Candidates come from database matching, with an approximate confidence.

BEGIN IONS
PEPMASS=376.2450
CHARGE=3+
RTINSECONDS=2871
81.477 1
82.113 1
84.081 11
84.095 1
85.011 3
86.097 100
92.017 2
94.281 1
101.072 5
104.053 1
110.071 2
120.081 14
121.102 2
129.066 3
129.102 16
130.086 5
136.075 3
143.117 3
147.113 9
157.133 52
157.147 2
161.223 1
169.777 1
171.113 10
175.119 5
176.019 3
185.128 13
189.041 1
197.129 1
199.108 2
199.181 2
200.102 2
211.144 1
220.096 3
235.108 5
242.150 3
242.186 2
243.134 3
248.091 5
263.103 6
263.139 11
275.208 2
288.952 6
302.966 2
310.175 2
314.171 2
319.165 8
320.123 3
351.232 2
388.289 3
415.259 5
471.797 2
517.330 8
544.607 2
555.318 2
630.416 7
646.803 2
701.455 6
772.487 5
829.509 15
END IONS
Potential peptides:
#1 AILGAALELKK (50%)
#2 AILGAAIELKK (50%)
The I/L forms fit the peaks equally well.
Measured neutral mass: 1125.713 Da
Identified fragments (first sequence):
- y1, 147.113
- y2, 275.208
- y3, 388.289
- y4, 517.330
- y5, 630.416
- y6, 701.455
- y6²⁺, 351.232
- y7, 772.487
- y8, 829.509
- y8²⁺, 415.259
- y9²⁺, 471.797
- b2, 185.128
- y1-H2O, 129.102
- y1-NH3, 130.086
- a2, 157.133
- int. GA-CO, 101.072
- int. GA, 129.066
- int. LG-CO, 143.117
- int. LG, 171.113
- int. GAA, 200.102
- int. LGA, 242.150
- int. LK, 242.186
- int. LE, 243.134
- int. ALE, 314.171
- Imm-K-NH3, 84.081
- Imm-L/I, 86.097

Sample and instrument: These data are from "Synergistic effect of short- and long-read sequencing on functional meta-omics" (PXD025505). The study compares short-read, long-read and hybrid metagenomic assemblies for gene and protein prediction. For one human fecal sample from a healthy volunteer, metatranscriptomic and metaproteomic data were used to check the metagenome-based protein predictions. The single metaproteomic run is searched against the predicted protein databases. Sample details: organism: human gut metagenome; material: feces; clinical group: healthy; extract: protein fraction from sequential DNA/RNA/protein extraction, in-gel tryptic digest. For digestion, trypsin was used. For these measurements the instrument was Q Exactive HF.